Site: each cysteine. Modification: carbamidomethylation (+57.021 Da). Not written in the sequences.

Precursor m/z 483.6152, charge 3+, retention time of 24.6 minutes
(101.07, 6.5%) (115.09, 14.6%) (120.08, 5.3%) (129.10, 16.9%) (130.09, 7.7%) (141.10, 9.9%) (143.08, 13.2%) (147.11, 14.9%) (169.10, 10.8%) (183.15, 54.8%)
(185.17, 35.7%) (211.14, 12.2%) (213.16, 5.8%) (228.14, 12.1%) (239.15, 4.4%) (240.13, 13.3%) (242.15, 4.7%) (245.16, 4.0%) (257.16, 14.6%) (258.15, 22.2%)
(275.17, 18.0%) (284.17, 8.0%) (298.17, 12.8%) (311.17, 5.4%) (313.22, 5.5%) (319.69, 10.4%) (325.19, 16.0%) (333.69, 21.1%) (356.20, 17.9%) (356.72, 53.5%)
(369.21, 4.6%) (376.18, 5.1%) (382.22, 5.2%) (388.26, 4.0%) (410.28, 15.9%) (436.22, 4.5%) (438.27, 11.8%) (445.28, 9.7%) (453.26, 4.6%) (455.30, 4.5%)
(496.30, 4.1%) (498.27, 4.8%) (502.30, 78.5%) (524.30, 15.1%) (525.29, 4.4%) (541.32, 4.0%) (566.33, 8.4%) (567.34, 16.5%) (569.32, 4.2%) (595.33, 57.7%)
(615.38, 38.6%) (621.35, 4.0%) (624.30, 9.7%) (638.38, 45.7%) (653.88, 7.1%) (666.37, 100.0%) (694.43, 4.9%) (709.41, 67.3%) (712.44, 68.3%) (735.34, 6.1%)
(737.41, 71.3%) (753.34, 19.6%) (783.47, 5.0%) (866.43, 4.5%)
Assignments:
147.11,y1
275.17,y2
388.26,y3
445.28,y4
502.30,y5
615.38,y6
712.44,y7
356.72,y7(2+)
783.47,y8
653.88,y14(2+)
143.08,b2
356.20,b4
453.26,b5
524.30,b6
595.33,b7
298.17,b7(2+)
666.37,b8
333.69,b8(2+)
737.41,b9
369.21,b9(2+)
129.10,y1-18
130.09,y1-17
257.16,y2-18
258.15,y2-17
115.09,a2
496.30,a6
567.34,a7
638.38,a8
709.41,a9
141.10,PA-28 internal
169.10,PA internal
183.15,PI-28 internal
211.14,PI internal
228.14,IGG internal
240.13,PAA internal
242.15,IQ internal
311.17,PAAA internal
325.19,PIGG internal
438.27,PIGGI internal
566.33,PIGGIQ internal
101.07,Imm-Q
Putative IDs:
* AAGRPAAAAPIGGIQK, probability 0.99
Modifications: none; Elemental formula: C63H109N21O18; Calculated monoisotopic mass: 1447.8259 Da; Precursor mass error: -1.5 ppm; Intensity explained: 85%; Cleavages seen: 13 of 15; Protein: RRM domain-containing protein (FUG_LOCUS296755, A0A4U9FAF3); Precursor neutral mass: 1447.824 Da

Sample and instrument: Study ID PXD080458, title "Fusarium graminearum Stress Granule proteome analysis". Sample organism: Fusarium graminearum. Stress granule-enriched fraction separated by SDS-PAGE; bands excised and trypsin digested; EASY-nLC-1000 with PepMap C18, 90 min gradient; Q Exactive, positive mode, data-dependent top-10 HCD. Sample conditions: extract: stress granule-enriched fraction. The enzyme used for digestion was trypsin. Instrument: Q Exactive.